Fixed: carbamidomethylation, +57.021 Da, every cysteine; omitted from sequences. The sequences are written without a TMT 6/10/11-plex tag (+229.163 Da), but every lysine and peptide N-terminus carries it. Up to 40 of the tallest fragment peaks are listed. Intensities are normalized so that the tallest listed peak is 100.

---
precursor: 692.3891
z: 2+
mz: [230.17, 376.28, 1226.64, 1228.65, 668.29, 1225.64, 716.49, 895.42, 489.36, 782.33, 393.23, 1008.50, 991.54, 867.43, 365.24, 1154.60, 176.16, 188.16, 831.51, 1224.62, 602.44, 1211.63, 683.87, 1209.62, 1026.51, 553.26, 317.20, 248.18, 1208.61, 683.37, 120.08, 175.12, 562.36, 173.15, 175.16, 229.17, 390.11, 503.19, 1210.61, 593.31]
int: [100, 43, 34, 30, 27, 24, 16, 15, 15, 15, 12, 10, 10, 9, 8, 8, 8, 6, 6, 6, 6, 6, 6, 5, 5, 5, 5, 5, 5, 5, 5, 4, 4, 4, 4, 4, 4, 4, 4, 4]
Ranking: {"YCDNLLK": 0.99}
Elemental formula: C56[13C]8H104N12[15N]2O17S
Calculated mass: 1382.7634 Da
Precursor mass error: +0.2 ppm
Matched intensity: 63%
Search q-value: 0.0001
Peak labels: 376.28 [y1], 489.36 [y2], 602.44 [y3], 716.49 [y4], 831.51 [y5], 991.54 [y6], 393.23 [b1], 553.26 [b2], 668.29 [b3], 782.33 [b4], 895.42 [b5], 1008.50 [b6], 365.24 [a1], 867.43 [a5], 683.87 [parent-NH3++], 390.11 [internal CDN], 503.19 [internal CDNL], 230.17 [whole tag]

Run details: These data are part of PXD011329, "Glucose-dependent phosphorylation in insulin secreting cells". Organism(s): Rattus norvegicus. The proteins were cleaved with trypsin. Spectrometer: LTQ Orbitrap Elite.